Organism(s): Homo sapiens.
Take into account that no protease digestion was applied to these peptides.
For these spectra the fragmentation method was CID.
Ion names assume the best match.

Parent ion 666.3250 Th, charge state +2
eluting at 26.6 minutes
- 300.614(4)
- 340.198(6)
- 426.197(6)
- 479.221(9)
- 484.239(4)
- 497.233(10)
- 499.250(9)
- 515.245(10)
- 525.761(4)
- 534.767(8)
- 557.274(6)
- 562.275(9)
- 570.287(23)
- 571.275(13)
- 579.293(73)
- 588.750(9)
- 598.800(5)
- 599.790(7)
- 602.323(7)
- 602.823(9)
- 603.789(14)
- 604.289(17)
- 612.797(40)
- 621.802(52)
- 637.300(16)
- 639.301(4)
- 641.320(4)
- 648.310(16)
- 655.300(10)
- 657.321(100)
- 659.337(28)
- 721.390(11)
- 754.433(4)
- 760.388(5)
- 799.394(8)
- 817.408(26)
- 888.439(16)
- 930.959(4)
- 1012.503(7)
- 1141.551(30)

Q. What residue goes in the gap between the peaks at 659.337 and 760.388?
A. The residue mass of threonine (T) is 101.048, which matches the gap of 101.051.

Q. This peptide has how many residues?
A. It has 14 residues.

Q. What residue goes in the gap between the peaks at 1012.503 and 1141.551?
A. Peak-to-peak difference 129.048; matches glutamate (E), residue mass 129.043.

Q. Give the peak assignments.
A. y5 (562.28); y6 +P (659.34); y7 +T (760.39); y8 +G (817.41); y9 +A (888.44); y12^2 +PTA (579.29); b6 (515.25); b11 (1012.50); b12 +E (1141.55); b12^2 (571.28); b13^2 +T (621.80); y6-18 (641.32); y8-18 (799.39); y12-18^2 (570.29); b5-18 (426.20); b6-18 (497.23); b8-18 (655.30); b13-18^2 (612.80); precursor-18^2 (657.32); internal PNK (340.20); internal PTAAGT (499.25)

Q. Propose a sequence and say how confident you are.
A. SSPTAAGTPNKETA (very high)

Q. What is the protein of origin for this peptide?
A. Caldesmon (CALD1, Q05682), residues 723 to 736.